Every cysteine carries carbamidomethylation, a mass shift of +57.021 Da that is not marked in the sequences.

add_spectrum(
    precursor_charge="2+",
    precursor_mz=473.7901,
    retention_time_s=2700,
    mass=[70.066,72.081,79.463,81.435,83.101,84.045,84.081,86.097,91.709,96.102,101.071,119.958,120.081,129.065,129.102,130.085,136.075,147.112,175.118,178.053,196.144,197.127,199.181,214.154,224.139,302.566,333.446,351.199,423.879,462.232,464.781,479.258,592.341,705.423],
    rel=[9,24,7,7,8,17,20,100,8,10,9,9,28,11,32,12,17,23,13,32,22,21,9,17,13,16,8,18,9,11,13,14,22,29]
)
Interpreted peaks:
ion	m/z
y1	147.112
y3	351.199
y4	479.258
y5	592.341
y6	705.423
y1-18	129.102
y1-17	130.085
y4-17	462.232
b2-18	224.139
a1	101.071
a2	214.154
precursor-18^2+	464.781
imm Q-17	84.045
imm K-17	84.081
imm L/I	86.097
imm F	120.081
Possible sequences:
1. QIIIQGFK (confidence 99%)
Formula: C45H75N11O11 | Calculated mass: 945.5648 Da | Bond coverage: 5 of 7 | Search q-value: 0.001 | Source protein: Structural maintenance of chromosomes protein (ASPBRDRAFT_51932, A0A1L9UXG0) | Measured neutral mass: 945.566 Da | Order not shown by the fragments: Q1-I2, G6-F7

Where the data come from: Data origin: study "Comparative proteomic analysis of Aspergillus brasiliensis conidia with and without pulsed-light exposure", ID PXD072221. Sample: Aspergillus brasiliensis CBS 101740. Conditions of this sample: strain: CBS 101740; material: conidia; treatment: untreated control; dose: 0 J/cm2. Proteins were digested with trypsin. For these measurements the instrument was Q Exactive HF.